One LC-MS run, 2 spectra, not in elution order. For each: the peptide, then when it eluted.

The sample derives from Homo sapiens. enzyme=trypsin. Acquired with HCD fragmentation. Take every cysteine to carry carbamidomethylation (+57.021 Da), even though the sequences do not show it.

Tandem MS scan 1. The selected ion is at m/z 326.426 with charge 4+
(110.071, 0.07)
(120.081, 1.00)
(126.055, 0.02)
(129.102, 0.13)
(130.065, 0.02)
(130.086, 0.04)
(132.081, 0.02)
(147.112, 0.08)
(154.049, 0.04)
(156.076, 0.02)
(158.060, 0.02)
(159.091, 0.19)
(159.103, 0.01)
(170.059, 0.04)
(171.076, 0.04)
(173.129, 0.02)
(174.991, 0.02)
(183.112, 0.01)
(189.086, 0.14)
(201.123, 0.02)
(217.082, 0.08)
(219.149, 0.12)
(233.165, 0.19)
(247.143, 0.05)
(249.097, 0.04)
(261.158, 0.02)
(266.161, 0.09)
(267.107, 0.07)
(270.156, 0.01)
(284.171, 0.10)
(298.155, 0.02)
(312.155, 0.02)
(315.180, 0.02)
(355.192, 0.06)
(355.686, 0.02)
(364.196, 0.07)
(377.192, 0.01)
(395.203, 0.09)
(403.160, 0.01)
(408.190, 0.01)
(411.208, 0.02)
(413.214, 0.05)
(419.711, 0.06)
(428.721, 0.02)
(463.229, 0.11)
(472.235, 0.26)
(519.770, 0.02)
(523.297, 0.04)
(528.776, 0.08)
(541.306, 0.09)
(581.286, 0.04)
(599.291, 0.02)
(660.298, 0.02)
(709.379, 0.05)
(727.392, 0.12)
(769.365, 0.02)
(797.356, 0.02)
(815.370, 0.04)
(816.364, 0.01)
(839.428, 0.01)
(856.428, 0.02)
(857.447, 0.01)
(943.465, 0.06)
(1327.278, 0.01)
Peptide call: VFLSEWKEHK (high)
Assigned peaks:
imm(F) 120.081
y7++ 472.235
int(FL-CO) 233.165
imm(W) 159.091
int(SE-CO) 189.086
y1-H2O 129.102
y5 727.392
a2 219.149
y7-H2O++ 463.229
y2 284.171
y2-H2O 266.161
y3-H2O 395.203
y4 541.306
int(SE) 217.082
y8++ 528.776
y1 147.112
int(EH) 267.107
y5++ 364.196
imm(H) 110.071
y6-H2O++ 419.711
y5-H2O++ 355.192
y7 943.465
y3 413.214
b2 247.143
y5-H2O 709.379
y1-NH3 130.086
int(WKEH) 581.286
int(EH-H2O) 249.097
y4-H2O 523.297
y5-NH3++ 355.686
y6++ 428.721
int(LS) 201.123
int(FL) 261.158
y8-H2O++ 519.770
int(LS-CO) 173.129
y6 856.428
int(WK) 315.180
int(SEW) 403.160
int(LS-H2O) 183.112
Retention time: 34.6 min

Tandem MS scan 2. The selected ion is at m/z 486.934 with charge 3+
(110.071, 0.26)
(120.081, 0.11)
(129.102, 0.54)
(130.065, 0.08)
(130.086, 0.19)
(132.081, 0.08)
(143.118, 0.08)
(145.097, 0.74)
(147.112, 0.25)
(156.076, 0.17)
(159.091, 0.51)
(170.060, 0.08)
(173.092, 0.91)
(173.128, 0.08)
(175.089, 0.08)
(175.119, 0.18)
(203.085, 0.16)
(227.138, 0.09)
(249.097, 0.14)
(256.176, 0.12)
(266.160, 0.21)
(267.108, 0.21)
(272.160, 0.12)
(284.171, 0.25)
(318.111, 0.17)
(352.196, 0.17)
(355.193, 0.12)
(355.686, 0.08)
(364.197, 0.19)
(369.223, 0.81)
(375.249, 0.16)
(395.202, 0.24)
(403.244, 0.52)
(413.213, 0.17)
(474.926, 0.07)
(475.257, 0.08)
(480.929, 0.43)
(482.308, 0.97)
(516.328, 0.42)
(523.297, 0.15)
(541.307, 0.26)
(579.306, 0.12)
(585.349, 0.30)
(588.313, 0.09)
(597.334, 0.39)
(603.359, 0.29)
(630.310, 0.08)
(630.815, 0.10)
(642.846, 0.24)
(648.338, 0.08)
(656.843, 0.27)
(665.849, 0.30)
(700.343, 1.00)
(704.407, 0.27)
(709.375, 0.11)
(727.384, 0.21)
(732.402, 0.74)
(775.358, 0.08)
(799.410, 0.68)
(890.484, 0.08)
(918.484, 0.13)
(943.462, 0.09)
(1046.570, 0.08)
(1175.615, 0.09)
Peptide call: RVFLSEWKEHK (high)
Assigned peaks:
b6 732.402
y1-H2O 129.102
b3 403.244
imm(W) 159.091
p-H2O+++ 480.929
b4 516.328
b5-H2O 585.349
b5 603.359
a6 704.407
b10++ 656.843
imm(H) 110.071
y4 541.307
y1 147.112
y2 284.171
y3-H2O 395.202
y2-H2O 266.160
int(EH) 267.108
y5 727.384
y5++ 364.197
y1-NH3 130.086
y3 413.213
a3 375.249
y4-H2O 523.297
int(EH-H2O) 249.097
b7 918.484
y5-H2O++ 355.193
b2 256.176
b9-H2O++ 579.306
y5-H2O 709.375
b2-NH3++ 120.081
y7 943.462
b9++ 588.313
b9 1175.615
b8 1046.570
a7 890.484
y5-NH3++ 355.686
Retention time: 32.2 min